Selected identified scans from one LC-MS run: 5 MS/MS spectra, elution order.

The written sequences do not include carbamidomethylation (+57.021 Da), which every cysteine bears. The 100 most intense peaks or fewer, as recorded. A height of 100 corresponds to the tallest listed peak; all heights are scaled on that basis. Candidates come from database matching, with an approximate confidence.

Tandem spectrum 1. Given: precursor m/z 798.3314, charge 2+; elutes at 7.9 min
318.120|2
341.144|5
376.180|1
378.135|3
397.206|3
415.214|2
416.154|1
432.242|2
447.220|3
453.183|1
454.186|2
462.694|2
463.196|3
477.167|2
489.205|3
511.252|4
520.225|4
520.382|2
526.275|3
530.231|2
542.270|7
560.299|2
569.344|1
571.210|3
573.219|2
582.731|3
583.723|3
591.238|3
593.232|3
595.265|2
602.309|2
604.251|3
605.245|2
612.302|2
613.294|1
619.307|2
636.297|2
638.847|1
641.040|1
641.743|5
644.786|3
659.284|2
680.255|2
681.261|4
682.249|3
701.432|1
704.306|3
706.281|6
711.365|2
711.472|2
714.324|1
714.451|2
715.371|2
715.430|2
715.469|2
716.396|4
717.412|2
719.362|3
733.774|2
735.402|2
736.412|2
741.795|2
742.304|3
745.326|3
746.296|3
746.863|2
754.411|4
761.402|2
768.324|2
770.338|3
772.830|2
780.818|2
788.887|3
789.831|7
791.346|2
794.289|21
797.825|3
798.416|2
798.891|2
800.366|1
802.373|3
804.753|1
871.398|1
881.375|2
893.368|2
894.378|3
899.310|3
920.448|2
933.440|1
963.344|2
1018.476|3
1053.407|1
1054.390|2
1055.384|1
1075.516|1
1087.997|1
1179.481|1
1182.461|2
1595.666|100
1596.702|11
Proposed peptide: IAETQCVNCGQCR, 99%
Mods: only the fixed ones; Bond coverage: 9 of 12; Residues whose order the peaks leave open: G10-R13
Peak annotations: p = 1595.666; y6 = 794.289; p-NH3++ = 789.831; y11++ = 706.281; y10++ = 641.743; y4 = 520.225; y9++ = 591.238; b7 = 802.373; y9-NH3++ = 582.731; b4-H2O = 397.206; y12++ = 741.795; b4 = 415.214; y5 = 680.255; y7 = 893.368; y2-NH3 = 318.120; y8 = 1053.407

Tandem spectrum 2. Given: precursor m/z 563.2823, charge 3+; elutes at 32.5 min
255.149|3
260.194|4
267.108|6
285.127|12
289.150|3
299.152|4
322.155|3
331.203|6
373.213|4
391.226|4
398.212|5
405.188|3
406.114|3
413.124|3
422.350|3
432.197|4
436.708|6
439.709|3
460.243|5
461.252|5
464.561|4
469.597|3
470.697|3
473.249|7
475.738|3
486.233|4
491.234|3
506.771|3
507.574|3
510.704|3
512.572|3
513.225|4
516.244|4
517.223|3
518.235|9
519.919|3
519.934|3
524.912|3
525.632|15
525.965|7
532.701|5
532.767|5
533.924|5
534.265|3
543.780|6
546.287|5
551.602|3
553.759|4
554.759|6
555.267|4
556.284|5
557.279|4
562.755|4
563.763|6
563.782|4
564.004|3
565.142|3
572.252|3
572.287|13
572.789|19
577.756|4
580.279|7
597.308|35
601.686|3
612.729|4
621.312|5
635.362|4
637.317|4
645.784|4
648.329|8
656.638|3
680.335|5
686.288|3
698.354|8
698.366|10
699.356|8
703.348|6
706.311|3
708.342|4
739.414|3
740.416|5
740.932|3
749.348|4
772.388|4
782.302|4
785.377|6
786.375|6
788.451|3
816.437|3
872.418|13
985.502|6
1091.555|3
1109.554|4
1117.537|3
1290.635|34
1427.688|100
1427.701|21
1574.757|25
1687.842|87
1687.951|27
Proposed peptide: IFHFGTLSSTHEGVR, 99%
Mods: none; Bond coverage: 12 of 14; Residues whose order the peaks leave open: G13-R15
Peak annotations: p = 1687.842; y5 = 597.308; y12 = 1290.635; y14 = 1574.757; y13 = 1427.701; y8 = 872.418; y11++ = 572.287; y6 = 698.354; y6 13C = 699.356; y5-NH3 = 580.279; y10++ = 543.780; y9 = 985.502; b6 = 703.348; y8++ = 436.708; y3 = 331.203; y7 = 785.377; y7 13C = 786.375; b10++ = 546.287; y4 = 460.243; b3 = 398.212; y6-H2O = 680.335; y12-NH3++ = 637.317; y5++ = 299.152; internal FHF = 432.197; p-H2O+++ = 557.279; b7 = 816.437; b10 = 1091.555

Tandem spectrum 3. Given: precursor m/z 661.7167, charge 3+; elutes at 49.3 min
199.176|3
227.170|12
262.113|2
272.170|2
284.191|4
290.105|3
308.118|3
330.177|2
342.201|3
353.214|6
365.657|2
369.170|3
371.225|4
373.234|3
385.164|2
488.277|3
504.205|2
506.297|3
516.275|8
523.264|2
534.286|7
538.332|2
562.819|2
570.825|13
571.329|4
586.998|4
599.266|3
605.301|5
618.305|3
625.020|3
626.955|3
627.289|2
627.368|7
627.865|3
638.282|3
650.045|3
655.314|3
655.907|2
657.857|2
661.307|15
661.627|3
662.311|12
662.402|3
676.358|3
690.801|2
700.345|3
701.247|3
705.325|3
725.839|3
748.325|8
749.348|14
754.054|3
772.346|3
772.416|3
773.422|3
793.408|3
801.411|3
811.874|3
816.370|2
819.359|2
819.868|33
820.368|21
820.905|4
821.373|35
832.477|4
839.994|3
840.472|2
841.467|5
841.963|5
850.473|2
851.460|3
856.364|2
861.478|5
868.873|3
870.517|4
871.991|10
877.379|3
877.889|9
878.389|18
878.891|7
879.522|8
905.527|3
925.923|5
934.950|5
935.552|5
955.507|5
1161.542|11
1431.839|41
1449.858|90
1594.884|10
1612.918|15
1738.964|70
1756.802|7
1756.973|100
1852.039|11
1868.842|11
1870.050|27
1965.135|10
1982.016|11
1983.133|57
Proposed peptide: LIGSYPVIGIRPTIDGRR, 90%
Mods: none; Bond coverage: 7 of 17; Residues whose order the peaks leave open: P6-V7, G9-R18
Peak annotations: y16 = 1756.973; y13 = 1449.858; y16-H2O = 1738.964; p = 1983.133; y13-H2O = 1431.839; y17 = 1870.050; y14 = 1612.918; y10++ = 570.825; b2 = 227.170; y17-H2O = 1852.039; y14-H2O = 1594.884; b5-H2O = 516.275; y11++ = 627.368; b5 = 534.286; b4-H2O = 353.214; y15-H2O++ = 841.467; y15-H2O++ 13C = 841.963; y10++ 13C = 571.329; b4 = 371.225; b3 = 284.191; a5 = 506.297; y11++ 13C = 627.865; a2 = 199.176; y15++ = 850.473

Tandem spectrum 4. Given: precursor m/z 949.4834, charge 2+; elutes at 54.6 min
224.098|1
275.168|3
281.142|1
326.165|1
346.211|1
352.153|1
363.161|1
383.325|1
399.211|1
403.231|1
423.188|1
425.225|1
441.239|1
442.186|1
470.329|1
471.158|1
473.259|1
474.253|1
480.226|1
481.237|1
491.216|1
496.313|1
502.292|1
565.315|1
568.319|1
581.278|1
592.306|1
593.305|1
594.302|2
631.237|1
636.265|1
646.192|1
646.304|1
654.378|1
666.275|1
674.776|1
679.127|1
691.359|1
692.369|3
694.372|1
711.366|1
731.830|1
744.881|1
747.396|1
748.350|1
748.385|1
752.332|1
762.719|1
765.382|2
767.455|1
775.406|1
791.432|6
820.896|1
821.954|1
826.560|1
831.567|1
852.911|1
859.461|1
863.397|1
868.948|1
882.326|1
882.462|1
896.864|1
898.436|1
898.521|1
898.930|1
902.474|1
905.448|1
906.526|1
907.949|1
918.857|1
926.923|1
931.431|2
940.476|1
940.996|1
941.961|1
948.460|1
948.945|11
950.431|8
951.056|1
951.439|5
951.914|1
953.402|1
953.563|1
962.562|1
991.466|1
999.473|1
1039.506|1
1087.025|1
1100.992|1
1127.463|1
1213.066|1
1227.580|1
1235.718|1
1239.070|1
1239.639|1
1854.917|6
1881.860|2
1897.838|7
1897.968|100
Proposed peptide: HGIDGLVVIGGDGSFAGAQK, 90%
Mods: none; Bond coverage: 8 of 19; Residues whose order the peaks leave open: H1-D4, G5-L6, I9-D12, G13-A16, Q19-K20
Peak annotations: p = 1897.968; b8 = 791.432; b7 = 692.369; y2 = 275.168; y8 = 765.382; p-NH3++ = 940.996; b6 = 593.305; y3 = 346.211; y8-NH3 = 748.350; y9-NH3 = 863.397; y4 = 403.231; b4 = 423.188; b16++ = 748.385; p-H2O++ = 940.476

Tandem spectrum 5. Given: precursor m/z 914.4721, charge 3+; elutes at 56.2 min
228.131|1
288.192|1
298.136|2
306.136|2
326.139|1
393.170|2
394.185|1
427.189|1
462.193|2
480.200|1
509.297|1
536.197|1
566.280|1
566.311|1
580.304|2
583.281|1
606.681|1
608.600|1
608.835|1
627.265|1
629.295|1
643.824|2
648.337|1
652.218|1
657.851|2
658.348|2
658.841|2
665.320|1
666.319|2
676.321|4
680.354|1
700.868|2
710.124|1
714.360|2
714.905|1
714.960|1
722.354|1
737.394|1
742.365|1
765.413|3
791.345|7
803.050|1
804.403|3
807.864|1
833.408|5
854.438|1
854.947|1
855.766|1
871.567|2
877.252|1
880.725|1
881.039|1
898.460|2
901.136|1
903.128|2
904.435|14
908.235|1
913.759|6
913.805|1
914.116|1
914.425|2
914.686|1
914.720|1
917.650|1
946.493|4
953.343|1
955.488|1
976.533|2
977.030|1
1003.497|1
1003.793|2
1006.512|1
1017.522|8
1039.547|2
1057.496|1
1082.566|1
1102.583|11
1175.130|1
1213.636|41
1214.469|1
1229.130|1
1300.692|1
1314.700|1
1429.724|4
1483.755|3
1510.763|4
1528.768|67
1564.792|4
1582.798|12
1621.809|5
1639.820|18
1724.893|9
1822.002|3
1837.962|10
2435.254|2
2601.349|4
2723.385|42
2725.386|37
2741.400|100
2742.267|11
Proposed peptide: AAYSSGKPALGVGPGNTPVIIDDSADIR, 90%
Mods: none; Bond coverage: 14 of 27; Residues whose order the peaks leave open: A1-S4, G6-K7, P8-A9, P14-N16, P18-V19, D23-R28
Peak annotations: p = 2741.400; b17 = 1528.768; y11 = 1213.636; y16 = 1639.820; y8 = 904.435; y15 = 1582.798; b12 = 1102.583; b20 = 1837.962; b19 = 1724.893; y9 = 1017.522; y7 = 791.345; y16-H2O = 1621.809; b9 = 833.408; b17-H2O = 1510.763; y15-H2O = 1564.792; y6 = 676.321; b10 = 946.493; b18-H2O++ = 804.403; y18++ = 898.460; b13++ = 580.304; b4 = 393.170; y12++ 13C = 658.348; b5-H2O = 462.193; y12++ = 657.851; b16++ = 714.360; b5 = 480.200; b19-NH3++ 13C = 854.947; b7 = 665.320; b11 = 1003.497; b15-H2O++ = 648.337; b19-NH3++ = 854.438; b23-NH3++ = 1082.566; y24++ = 1175.130; y12 = 1314.700

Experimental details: Digest: trypsin.